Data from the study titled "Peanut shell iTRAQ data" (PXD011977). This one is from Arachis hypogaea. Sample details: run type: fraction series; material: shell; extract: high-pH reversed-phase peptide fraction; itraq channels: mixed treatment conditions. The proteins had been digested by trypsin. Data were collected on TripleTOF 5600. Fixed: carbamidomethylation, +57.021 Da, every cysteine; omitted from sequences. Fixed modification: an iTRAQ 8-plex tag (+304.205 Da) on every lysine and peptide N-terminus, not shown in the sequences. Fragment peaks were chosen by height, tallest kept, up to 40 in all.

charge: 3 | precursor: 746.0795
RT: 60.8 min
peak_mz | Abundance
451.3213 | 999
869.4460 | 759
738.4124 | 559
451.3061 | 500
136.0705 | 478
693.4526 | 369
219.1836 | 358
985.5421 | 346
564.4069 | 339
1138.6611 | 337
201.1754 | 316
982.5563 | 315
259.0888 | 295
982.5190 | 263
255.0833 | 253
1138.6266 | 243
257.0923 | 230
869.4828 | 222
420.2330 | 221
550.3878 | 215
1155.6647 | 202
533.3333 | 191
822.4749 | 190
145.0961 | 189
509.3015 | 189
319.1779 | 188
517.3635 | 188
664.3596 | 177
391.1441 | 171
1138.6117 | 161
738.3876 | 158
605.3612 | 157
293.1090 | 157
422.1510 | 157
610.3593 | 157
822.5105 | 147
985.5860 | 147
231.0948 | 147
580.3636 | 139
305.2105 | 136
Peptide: GFTQMLVGIYEELK, probability 99%
Mods: only the fixed ones | Elemental formula: C89[13C]14H166N22[15N]2O28S | Intensity explained: 42% | Observed mass: 2235.217 Da | Order not shown by the fragments: G1-F2
Ions assigned: 451.32 (y1) | 509.30 (b2) | 564.41 (y2) | 610.36 (b3) | 693.45 (y3) | 738.41 (b4) | 822.47 (y4) | 869.45 (b5) | 982.52 (b6) | 985.54 (y5) | 1138.63 (b8) | 1155.66 (y7)